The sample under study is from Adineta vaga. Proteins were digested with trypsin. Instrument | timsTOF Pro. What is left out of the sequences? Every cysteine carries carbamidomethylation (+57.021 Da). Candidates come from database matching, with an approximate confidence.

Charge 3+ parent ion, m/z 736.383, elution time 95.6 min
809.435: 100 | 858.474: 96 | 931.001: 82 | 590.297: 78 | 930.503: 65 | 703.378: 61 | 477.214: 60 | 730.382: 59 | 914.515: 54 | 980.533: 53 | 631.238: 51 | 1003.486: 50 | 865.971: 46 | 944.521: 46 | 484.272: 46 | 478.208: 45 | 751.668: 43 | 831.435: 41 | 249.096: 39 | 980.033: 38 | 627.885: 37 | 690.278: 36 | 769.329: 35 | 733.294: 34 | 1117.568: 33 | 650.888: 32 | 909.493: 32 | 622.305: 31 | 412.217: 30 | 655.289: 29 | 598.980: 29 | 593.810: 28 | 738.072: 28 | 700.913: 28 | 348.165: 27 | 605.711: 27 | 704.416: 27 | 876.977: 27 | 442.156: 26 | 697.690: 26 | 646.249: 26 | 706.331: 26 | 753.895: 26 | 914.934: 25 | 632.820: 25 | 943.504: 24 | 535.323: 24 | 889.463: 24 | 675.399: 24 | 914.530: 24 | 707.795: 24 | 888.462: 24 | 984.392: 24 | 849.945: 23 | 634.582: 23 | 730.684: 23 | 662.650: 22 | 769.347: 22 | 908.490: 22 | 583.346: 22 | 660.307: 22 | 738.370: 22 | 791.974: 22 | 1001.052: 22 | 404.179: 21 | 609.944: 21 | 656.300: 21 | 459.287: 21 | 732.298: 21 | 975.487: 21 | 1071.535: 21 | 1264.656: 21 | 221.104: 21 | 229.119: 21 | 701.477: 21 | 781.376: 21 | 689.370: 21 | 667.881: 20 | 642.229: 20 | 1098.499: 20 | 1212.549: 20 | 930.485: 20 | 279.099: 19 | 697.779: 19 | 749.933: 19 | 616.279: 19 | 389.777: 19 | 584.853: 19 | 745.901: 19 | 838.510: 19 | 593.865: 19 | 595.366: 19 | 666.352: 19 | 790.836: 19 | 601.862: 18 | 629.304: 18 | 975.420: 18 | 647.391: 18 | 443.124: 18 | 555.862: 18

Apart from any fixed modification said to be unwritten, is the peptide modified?
Yes, the following: cyclisation to pyroglutamate on the N-terminus.

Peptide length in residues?
18 residues.

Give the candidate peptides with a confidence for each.
[Gln->pyro-Glu]-QHVELLQIFIDHELNTFK [90%]

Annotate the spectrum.
888.46 is y7; 1003.49 is y8; 809.44 is y13²⁺; 865.97 is y14²⁺; 930.50 is y15²⁺; 980.03 is y16²⁺; 249.10 is b2; 348.17 is b3; 477.21 is b4; 590.30 is b5; 703.38 is b6; 831.44 is b7; 944.52 is b8; 849.95 is b14²⁺; 221.10 is a2; 730.38 is p-H2O³⁺; 889.46 is y7 M+1; 931.00 is y15²⁺ M+1; 980.53 is y16²⁺ M+1

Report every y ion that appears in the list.
y7, y8, y13, y14, y15 and y16.

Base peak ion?
m/z 809.435 corresponds to y13²⁺, i.e. the last 13 residues (LQIFIDHELNTFK), charge 2+.

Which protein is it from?
BAI1-associated protein 3 (BJG266_LOCUS27285, A0A814WNK2, Adineta steineri), residues 385 to 402; it is shared, with other genes numbering 2.